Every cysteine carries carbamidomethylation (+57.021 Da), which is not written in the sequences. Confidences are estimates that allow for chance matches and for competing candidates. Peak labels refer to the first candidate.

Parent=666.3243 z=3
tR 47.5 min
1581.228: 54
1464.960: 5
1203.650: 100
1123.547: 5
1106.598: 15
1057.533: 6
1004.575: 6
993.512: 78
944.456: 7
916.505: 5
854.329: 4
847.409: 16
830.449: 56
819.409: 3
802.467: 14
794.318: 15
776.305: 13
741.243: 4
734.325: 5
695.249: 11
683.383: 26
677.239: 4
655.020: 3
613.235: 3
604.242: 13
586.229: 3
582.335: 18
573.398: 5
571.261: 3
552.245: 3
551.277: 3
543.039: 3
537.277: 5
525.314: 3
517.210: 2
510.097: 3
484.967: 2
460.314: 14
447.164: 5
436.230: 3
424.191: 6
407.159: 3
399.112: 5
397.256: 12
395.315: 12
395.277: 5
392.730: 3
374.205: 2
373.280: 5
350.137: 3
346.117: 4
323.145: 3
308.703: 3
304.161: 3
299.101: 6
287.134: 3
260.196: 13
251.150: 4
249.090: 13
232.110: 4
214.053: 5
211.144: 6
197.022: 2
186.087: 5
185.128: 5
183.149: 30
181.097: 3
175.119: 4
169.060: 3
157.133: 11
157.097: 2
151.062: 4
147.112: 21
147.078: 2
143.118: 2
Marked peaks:
147.112: y1
183.149: internal PI-CO
186.087: internal GQ
211.144: internal PI
249.090: b2
251.150: internal HI
260.196: y2
287.134: internal TGQ
323.145: internal GQH
346.117: internal GQC
350.137: b3
374.205: internal PIY
397.256: y3
407.159: b4
424.191: internal TGQH
436.230: internal GQHI
447.164: internal TGQC
517.210: b5-H2O
525.314: y4
582.335: y5
677.239: b6-H2O
683.383: y6
695.249: b6
776.305: b7-H2O
794.318: b7
830.449: y7
993.512: y8
1106.598: y9
1203.650: y10
Leading candidate: TM[+15.9949]TGQCVPIYFTGQHIK (0.99)
Monoisotopic mass: 1995.9547 Da
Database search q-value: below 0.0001
Neutral mass: 1995.951 Da
Order not shown by the fragments: T1-M2, Q5-C6

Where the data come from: The biological material was derived from Schistosoma mansoni. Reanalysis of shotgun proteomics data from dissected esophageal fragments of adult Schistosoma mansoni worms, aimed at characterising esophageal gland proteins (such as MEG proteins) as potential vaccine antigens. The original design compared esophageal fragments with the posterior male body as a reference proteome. Experimental condition: material: esophageal fragment of adult worm; time: adult, 45 days after mouse infection. Digestion protease: trypsin. The instrument used was Q Exactive HF.